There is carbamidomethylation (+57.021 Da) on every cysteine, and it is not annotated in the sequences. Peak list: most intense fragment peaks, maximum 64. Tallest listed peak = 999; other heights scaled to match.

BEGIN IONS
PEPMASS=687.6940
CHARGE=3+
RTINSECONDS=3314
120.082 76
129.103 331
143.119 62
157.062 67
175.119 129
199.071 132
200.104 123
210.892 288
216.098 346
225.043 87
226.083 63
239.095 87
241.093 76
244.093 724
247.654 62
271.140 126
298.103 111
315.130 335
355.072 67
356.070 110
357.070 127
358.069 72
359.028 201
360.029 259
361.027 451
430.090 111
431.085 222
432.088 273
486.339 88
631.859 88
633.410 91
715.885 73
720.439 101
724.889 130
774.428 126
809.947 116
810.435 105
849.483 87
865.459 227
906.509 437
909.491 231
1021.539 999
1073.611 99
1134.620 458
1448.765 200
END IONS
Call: NEAQAVADKLN(+0.98)GESFIVVR (0.99)
Modified residues: deamidation on N11; Backbone bonds with an ion: 14 of 18; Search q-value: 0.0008
Assigned peaks: 175.119 = y1; 486.339 = y4; 633.410 = y5; 720.439 = y6; 849.483 = y7; 906.509 = y8; 1021.539 = y9; 1134.620 = y10; 631.859 = y11²⁺; 1448.765 = y13; 724.889 = y13²⁺; 774.428 = y14²⁺; 809.947 = y15²⁺; 909.491 = y17²⁺; 244.093 = b2; 315.130 = b3; 715.885 = y13-H2O²⁺; 865.459 = y16-NH3²⁺; 226.083 = b2-H2O; 298.103 = b3-NH3; 216.098 = a2; 200.104 = AQ internal; 271.140 = AQA internal; 120.082 = imm. F

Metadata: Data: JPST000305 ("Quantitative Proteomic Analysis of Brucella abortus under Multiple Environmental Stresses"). The sample analysed here came from Brucella abortus. Sample details: strain: 104-M; material: cells. Peptides were produced with trypsin as the protease. The peptides were measured on Q Exactive.